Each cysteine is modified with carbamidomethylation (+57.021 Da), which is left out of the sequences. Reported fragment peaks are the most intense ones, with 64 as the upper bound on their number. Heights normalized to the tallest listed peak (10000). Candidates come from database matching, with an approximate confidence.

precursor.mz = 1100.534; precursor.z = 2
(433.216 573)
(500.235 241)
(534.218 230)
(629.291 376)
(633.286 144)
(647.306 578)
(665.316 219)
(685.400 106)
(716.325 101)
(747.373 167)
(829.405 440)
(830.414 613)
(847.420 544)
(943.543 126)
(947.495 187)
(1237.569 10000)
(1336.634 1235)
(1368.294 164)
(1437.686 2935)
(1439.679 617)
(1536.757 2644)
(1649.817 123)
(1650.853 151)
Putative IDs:
* FSSETIVTVPEDFMAISNGR | low
Precursor neutral mass: 2199.053 Da
Matched peaks:
(433.216 573) y4+
(500.235 241) unknown
(534.218 230) b5-H2O+
(629.291 376) unknown
(633.286 144) unknown
(647.306 578) b6-H2O+
(665.316 219) b6+
(685.400 106) unknown
(716.325 101) unknown
(747.373 167) unknown
(829.405 440) unknown
(830.414 613) unknown
(847.420 544) b8-H2O+
(943.543 126) unknown
(947.495 187) unknown
(1237.569 10000) unknown
(1336.634 1235) unknown
(1368.294 164) unknown
(1437.686 2935) unknown
(1439.679 617) unknown
(1536.757 2644) unknown
(1649.817 123) unknown
(1650.853 151) unknown

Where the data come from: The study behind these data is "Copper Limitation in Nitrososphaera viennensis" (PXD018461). Taxonomy: Nitrososphaera viennensis EN76. Conditions of this sample: strain: EN76; material: cells; treatment: copper limitation (TETA chelator); time: 13 days; extract: TRIzol protein extract. Enzyme used for proteolysis: trypsin. MS instrument: Q Exactive Plus. Processing: isotope clusters collapsed and converted to charge 1; other peaks left as measured.